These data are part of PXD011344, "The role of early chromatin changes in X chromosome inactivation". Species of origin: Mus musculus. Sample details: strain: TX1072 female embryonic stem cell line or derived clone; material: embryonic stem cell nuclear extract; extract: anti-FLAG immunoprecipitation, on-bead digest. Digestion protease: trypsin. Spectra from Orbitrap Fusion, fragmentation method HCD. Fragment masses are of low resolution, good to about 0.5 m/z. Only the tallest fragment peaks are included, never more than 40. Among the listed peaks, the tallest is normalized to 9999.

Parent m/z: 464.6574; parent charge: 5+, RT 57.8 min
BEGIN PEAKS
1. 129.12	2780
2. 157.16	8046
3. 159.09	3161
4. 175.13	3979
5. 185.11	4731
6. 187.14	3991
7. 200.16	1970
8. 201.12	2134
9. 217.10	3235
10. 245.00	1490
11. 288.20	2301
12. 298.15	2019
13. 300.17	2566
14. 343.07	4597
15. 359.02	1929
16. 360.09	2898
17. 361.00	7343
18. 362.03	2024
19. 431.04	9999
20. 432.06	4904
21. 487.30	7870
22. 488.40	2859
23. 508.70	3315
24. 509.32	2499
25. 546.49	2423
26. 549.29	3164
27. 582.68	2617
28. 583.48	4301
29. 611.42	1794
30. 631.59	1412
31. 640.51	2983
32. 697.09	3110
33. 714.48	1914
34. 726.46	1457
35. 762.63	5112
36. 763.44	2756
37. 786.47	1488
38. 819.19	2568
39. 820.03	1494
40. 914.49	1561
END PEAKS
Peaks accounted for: 175.13 y1+; 487.30 y4+; 786.47 y7+; 914.49 y8+; 640.51 y11++; 697.09 y12++; 762.63 y13++; 508.70 y13+++; 819.19 y14++; 546.49 y14+++; 185.11 b2+; 298.15 b3+; 157.16 a2+ or y1-H2O+; 488.40 y4+ M+1
Call: ALLADAQIMLDHLKNNAPSKR
Assignment confidence: 99%
Alternatives: none found
Chemical formula: C100H171N31O30S
Theoretical neutral mass: 2318.2529 Da
Precursor mass error: -1.0 ppm
Intensity explained: 39%
Backbone bonds with an ion: 10 of 20
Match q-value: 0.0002
From protein: Unconventional myosin-XVIIIa (Myo18a, Q9JMH9)
Protein positions: 1659-1679
Taxon: Mus musculus
Precursor neutral mass: 2318.251 Da
Residues whose order the peaks leave open: A1-L2, A4-Q7, D11-L13, N15-A17, P18-K20